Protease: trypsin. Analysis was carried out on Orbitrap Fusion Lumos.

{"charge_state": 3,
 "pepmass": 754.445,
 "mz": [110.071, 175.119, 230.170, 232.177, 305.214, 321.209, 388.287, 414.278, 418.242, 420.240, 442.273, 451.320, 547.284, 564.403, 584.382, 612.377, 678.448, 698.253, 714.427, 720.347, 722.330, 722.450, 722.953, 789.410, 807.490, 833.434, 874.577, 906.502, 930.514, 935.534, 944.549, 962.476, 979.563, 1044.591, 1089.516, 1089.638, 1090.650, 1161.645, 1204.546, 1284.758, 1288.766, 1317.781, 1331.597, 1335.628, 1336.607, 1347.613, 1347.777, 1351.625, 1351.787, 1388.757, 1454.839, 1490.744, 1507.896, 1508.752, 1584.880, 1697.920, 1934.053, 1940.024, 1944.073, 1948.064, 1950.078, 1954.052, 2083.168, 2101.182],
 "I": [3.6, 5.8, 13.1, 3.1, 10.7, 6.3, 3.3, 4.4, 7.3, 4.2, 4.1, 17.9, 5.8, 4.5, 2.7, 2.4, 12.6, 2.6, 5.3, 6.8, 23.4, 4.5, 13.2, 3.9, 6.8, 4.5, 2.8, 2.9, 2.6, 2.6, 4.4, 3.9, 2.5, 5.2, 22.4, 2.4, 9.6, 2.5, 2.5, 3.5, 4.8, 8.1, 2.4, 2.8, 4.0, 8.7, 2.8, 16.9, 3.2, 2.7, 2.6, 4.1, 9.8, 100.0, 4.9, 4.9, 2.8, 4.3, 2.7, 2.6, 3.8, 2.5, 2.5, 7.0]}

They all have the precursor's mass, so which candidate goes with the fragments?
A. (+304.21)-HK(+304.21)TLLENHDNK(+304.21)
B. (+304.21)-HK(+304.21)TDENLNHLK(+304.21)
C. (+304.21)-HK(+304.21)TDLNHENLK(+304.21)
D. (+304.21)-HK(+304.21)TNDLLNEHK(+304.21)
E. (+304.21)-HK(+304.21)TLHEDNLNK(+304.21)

Final answer: C, (+304.21)-HK(+304.21)TDLNHENLK(+304.21).

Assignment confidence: 99%
Annotation:
imm(H): 110.071
cleaved tag: 305.214
a1: 414.278
b1: 442.273
y1: 451.320
y2: 564.403
y3: 678.448
y4: 807.490
b2: 874.577
y5: 944.549
b4: 1090.650
b6: 1317.781
b7: 1454.839
b9: 1697.920